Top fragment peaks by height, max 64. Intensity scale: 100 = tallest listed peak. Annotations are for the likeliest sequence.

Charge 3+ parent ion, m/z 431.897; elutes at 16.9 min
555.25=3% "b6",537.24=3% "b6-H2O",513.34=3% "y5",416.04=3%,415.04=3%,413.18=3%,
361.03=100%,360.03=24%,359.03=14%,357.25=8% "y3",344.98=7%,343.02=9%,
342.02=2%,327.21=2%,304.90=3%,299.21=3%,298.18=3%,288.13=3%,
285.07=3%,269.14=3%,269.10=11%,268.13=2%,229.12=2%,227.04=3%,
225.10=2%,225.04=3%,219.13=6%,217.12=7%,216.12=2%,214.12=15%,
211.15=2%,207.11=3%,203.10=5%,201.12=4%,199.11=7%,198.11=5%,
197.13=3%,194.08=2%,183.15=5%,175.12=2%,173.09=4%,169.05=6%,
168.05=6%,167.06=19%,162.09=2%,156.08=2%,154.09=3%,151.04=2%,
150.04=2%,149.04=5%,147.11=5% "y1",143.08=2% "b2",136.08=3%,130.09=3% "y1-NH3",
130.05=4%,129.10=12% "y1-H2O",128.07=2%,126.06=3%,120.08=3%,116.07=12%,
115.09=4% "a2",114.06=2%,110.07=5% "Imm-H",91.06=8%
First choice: AASHTSPEGVPIK
Assignment confidence: 90%
Mods: none
Theoretical neutral mass: 1292.6725 Da
Intensity explained: 12%
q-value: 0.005
Protein match: Pupal cuticle protein Edg-78E (HERILL_LOCUS13157, A0A7R8V1W0)
Order not shown by the fragments: S3-S6, P7-E8, G9-V10, P11-I12

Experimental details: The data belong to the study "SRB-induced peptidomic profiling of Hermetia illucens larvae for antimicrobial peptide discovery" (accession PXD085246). Organism: Hermetia illucens. Sample details: material: whole larvae; time: fifth-instar larvae, 24 h after challenge; treatment: untreated control; extract: 8 M urea lysate, ultrafiltration filtrate (peptides). Which protease was used? None; the peptides were measured undigested. Fragment spectra were generated by HCD and measured on Q Exactive HF-X.